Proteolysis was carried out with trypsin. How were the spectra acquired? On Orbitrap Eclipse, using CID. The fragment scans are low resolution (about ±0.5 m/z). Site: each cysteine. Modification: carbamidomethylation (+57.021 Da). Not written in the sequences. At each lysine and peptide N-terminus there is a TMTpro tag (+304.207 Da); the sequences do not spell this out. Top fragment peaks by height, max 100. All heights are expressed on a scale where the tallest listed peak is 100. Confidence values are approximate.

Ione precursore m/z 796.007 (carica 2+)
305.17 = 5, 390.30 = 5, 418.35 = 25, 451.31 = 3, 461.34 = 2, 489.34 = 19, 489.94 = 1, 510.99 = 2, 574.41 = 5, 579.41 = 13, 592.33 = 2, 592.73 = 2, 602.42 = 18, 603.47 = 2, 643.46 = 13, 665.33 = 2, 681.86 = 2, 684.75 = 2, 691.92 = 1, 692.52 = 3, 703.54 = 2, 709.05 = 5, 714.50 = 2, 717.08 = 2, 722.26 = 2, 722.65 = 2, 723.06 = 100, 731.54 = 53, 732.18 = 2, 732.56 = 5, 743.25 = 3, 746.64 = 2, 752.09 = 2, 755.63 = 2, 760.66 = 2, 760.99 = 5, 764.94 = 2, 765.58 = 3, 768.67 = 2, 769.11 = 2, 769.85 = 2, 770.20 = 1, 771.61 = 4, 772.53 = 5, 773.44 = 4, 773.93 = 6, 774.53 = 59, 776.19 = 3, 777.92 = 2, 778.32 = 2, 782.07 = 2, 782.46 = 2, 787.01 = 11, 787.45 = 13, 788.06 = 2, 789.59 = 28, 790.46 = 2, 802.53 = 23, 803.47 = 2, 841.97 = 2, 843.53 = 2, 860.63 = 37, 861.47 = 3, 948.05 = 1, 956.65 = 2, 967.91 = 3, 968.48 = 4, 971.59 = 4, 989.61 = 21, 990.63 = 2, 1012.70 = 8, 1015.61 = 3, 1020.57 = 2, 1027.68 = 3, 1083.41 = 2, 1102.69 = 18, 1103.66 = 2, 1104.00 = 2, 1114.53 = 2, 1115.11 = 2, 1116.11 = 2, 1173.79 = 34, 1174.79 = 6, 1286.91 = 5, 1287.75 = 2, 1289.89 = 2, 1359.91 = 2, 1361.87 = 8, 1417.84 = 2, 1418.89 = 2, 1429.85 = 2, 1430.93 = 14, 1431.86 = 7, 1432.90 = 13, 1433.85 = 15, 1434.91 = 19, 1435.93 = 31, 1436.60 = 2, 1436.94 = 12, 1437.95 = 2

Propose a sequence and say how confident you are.
LALEAPLKQ
Assignment confidence: very strong, 99%

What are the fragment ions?
mz,ion
723.06,b8++
774.53,a5
731.54,b4
860.63,y5
1173.79,y8
789.59,y4
418.35,b1
802.53,b5
989.61,y6
489.34,b2
1102.69,y7
602.42,b3
579.41,y2
787.01,p-H2O++
1012.70,b7
1174.79,y8 iso1
390.30,a1
574.41,a3
772.53,y4-NH3
771.61,y4-H2O
971.59,y6-H2O
861.47,y5 iso1
692.52,y3
703.54,a4
843.53,y5-NH3
803.47,b5 iso1
990.63,y6 iso1
603.47,b3 iso1
790.46,y4 iso1
1103.66,y7 iso1